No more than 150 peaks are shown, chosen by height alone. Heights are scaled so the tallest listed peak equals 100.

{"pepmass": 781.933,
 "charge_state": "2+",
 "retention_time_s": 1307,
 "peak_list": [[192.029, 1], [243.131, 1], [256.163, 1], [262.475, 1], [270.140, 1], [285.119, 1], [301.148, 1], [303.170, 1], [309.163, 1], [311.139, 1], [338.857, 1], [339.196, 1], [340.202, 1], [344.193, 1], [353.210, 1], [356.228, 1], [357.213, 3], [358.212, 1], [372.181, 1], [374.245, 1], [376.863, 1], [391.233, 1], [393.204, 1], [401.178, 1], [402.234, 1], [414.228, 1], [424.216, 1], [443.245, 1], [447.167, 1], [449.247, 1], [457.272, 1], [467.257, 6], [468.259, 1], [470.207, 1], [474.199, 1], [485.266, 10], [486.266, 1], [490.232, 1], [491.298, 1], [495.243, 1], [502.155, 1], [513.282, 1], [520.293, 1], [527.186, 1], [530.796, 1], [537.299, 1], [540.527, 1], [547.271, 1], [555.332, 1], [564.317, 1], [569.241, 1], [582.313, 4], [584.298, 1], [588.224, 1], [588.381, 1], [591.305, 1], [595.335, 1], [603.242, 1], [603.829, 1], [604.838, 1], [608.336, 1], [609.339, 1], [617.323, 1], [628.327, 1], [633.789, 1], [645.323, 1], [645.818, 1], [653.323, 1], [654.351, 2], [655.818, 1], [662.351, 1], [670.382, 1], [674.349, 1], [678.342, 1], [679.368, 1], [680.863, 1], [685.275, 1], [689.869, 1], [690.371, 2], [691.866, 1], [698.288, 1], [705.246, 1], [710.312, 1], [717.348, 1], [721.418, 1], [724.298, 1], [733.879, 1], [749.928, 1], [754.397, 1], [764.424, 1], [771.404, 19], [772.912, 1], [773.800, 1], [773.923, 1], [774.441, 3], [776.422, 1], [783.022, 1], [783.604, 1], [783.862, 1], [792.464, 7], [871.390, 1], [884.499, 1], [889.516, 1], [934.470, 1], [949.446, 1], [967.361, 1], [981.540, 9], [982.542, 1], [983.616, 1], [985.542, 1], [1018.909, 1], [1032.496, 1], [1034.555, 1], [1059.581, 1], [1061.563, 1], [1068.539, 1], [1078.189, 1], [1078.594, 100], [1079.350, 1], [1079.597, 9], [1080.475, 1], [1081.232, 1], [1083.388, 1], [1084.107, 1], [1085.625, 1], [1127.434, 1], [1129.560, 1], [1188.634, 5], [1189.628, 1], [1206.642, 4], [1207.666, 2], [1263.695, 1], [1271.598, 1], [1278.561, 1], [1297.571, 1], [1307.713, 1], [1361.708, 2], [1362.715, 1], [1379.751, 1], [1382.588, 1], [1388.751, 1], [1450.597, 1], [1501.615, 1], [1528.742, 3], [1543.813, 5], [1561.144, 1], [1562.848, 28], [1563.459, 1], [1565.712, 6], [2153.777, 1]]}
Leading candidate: AIATQPPLPGSQVQR
Confidence in the match: very high
Elemental formula: C68H115N21O21
Intensity explained: 79%
Protein's organism: Periconia digitata
What each peak is:
mz,ion
256.163,b3
301.148,int(ATQ)
303.170,y2
339.196,b4-H2O
340.202,b4-H2O isotope
357.213,b4
414.228,int(IATQ)
424.216,int(TQPP)
457.272,a5
467.257,b5-H2O
468.259,b5-H2O isotope
485.266,b5
486.266,b5 isotope
513.282,y4-NH3
530.796,y10-H2O 2+
564.317,b6-H2O
582.313,b6
603.829,y11 2+
617.323,y5
654.351,y12 2+
662.351,b7-NH3
674.349,y6
679.368,b7
680.863,y13-H2O 2+
689.869,y13 2+
690.371,y13 2+ isotope
771.404,y7
772.912,p-H2O 2+
774.441,b8-H2O
792.464,b8
884.499,y8
889.516,b9
981.540,y9
982.542,y9 isotope
1061.563,y10-NH3
1078.594,y10
1079.597,y10 isotope
1188.634,y11-H2O
1189.628,y11-H2O isotope
1206.642,y11
1307.713,y12
1361.708,y13-NH3
1362.715,y13-NH3 isotope
1388.751,b14
1562.848,p

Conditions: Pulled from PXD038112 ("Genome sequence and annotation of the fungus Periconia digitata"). Biological source: Periconia digitata. Sample details: strain: Y3 (CNCM I-4278); material: mycelium. The protein sample was treated with trypsin for digestion. The experiment used timsTOF Pro as its mass spectrometer.